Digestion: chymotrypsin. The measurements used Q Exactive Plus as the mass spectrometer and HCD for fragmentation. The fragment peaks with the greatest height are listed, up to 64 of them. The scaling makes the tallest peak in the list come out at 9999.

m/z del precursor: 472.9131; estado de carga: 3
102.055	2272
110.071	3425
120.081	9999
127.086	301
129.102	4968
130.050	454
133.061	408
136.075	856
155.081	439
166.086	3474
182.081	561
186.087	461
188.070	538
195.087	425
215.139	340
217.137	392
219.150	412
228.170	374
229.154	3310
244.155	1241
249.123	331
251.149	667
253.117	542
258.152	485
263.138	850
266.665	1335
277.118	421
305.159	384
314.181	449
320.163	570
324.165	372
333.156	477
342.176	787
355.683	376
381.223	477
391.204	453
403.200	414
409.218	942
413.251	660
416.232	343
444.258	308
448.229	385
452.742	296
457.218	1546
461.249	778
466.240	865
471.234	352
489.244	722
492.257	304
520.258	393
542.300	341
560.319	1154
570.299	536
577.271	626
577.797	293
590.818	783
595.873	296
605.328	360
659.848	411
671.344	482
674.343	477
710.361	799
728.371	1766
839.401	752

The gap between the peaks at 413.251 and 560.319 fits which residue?
The step is 147.068; phenylalanine (F) has residue mass 147.068 and matches it.

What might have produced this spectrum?
VKGGAFEGTLHGPF
Probability correct: 99%
Could also be: n/a

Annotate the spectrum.
immonium E 102.055 | immonium H 110.071 | immonium F 120.081 | internal GP-CO 127.086 | internal GP 155.081 | y1 166.086 | internal GGA 186.087 | internal HG 195.087 | internal TL 215.139 | b2 228.170 | internal FE-CO 249.123 | internal LH 251.149 | y2 263.138 | internal FE 277.118 | internal KGGA 314.181 | y3 320.163 | internal GGAF 333.156 | y7-H2O²⁺ 355.683 | internal GTLH 409.218 | b5 413.251 | y4 457.218 | b6-H2O 542.300 | b6 560.319 | y5 570.299 | b12²⁺ 577.797 | y6 671.344 | y7-H2O 710.361 | y7 728.371 | y8-H2O 839.401

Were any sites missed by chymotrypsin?
2; cleavage was missed after F6 and L10.

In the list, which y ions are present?
y1, y2, y3, y4, y5, y6 and y7.

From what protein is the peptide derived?
EH domain-containing protein 3 (EHD3, Q9NZN3), residues 409 to 422.

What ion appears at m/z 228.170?
The peak at m/z 228.170 belongs to b2, i.e. the first 2 residues (VK), charge 1+.